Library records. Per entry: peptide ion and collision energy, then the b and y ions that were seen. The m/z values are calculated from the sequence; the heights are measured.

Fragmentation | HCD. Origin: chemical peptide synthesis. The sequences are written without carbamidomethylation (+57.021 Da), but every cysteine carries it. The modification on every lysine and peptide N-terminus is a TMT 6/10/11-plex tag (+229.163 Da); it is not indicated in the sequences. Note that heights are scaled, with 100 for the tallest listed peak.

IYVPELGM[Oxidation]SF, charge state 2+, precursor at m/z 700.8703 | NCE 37
166.09	9	y1
253.12	10	y2
343.25	17	b1
400.15	2	y3
506.32	51	b2
605.39	100	b3
702.44	2	b4
796.35	1	y7
831.48	80	b5
944.57	12	b6
1001.59	21	b7

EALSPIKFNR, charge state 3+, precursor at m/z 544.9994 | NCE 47
175.12	79	y1
289.16	12	y2
359.21	83	b1
397.25	2	y4++
430.25	100	b2
436.23	14	y3
502.32	12	y6++
543.33	56	b3
545.83	7	y7++
599.38	10	b7++
602.37	12	y8++
630.37	53	b4
637.89	7	y9++
727.42	2	b5
793.49	4	y4
840.50	6	b6
906.57	2	y5
1003.62	13	y6
1090.66	8	y7
1203.74	2	y8
1274.78	2	y9

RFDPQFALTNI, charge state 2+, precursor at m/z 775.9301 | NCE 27
246.14	14	y2
347.19	11	y3
386.27	3	b1
437.24	2	b5++
460.28	5	y4
510.78	10	b6++
531.31	2	y5
546.30	28	b7++
602.84	48	b8++
648.37	100	b3
653.36	51	b9++
678.38	3	y6
710.38	60	b10++
745.42	1	b4
873.48	5	b5
903.49	43	y8
1020.55	5	b6
1091.58	9	b7
1204.67	14	b8
1305.72	8	b9

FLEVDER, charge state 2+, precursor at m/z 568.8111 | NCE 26
175.12	10	y1
304.16	100	y2
377.24	2	b1
490.32	2	b2
518.26	3	y4
619.37	6	b3
718.43	2	b4
760.38	2	y6
833.46	80	b5
962.50	6	b6

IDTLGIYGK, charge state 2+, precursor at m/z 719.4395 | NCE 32
343.25	43	b1
376.28	18	y1
433.30	46	y2
458.28	100	b2
559.33	37	b3
596.36	70	y3
672.41	43	b4
709.44	18	y4
729.43	42	b5
766.47	77	y5
842.52	46	b6
879.55	25	y6
980.60	59	y7
1005.58	20	b7
1062.60	7	b8
1095.62	44	y8